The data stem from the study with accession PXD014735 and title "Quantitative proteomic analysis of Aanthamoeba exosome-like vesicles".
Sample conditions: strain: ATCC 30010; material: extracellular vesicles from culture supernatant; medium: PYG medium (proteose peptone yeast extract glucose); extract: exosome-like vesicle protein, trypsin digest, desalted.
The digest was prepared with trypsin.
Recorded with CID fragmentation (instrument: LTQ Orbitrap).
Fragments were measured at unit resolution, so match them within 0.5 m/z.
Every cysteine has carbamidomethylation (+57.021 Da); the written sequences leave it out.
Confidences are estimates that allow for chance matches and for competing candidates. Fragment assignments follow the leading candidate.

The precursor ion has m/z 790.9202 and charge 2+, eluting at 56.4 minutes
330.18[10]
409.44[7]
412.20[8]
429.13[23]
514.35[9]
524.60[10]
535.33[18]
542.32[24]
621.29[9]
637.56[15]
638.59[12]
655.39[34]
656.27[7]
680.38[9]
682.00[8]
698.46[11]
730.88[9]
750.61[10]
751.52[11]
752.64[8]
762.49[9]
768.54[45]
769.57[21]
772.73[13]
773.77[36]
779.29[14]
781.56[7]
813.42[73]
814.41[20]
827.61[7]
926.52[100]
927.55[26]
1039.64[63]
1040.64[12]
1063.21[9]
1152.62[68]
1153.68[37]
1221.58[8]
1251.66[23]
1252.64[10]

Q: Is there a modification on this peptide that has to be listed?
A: Nope.

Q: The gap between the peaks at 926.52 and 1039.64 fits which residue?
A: With a residue mass of 113.08, leucine or isoleucine (L/I) matches the gap of 113.12.

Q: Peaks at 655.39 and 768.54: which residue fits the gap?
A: The gap is 113.15, which matches leucine or isoleucine (L/I), residue mass 113.08.

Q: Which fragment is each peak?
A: 926.52 = y_7 | 813.42 = y_6 | 1152.62 = y_9 | 1039.64 = y_8 | 768.54 = b_7 | 1153.68 = y_9 M+1 | 655.39 = b_6 | 927.55 = y_7 M+1 | 542.32 = b_5 | 1251.66 = y_10 | 429.13 = b_4 | 769.57 = b_7 M+1 | 814.41 = y_6 M+1 | 535.33 = y_4 | 1040.64 = y_8 M+1 | 751.52 = b_7-NH3 | 698.46 = y_5 | 1252.64 = y_10 M+1 | 330.18 = b_3 | 514.35 = a_5 | 680.38 = y_5-H2O | 412.20 = b_4-NH3 | 656.27 = b_6 M+1

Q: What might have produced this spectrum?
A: NSQVLIIDYWTTK - 99%

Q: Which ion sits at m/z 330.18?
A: The signal at m/z 330.18 corresponds to b_3, namely the first 3 residues (NSQ), charge 1+.

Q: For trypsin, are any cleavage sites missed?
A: No missed sites.